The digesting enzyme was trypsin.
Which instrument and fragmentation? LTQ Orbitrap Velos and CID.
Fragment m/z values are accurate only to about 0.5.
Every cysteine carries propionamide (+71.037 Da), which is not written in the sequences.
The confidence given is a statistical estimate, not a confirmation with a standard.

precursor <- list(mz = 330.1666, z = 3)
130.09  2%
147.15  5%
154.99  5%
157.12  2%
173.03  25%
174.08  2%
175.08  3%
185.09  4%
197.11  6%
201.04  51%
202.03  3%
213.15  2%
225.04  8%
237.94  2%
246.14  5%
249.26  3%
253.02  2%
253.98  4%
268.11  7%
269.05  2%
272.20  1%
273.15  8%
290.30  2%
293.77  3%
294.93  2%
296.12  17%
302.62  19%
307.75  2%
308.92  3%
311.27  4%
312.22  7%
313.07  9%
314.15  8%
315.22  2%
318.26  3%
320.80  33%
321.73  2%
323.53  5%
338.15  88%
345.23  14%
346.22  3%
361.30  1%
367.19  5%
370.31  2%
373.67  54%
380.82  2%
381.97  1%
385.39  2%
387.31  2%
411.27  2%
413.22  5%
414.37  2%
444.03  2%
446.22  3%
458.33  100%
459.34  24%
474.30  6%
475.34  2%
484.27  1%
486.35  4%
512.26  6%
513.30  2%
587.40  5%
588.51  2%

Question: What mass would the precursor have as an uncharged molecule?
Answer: It comes to 987.478 Da, via (m/z − 1.00728) × 3.

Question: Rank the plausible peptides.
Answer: ELAAEHYR (very strong)

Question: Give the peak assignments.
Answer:
175.08: y1
225.04: b2-18
296.12: b3-18
302.62: y4^2
338.15: y2
373.67: y6^2

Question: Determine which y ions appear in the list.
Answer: y1, y2, y4 and y6.

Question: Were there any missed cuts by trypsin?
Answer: No, none.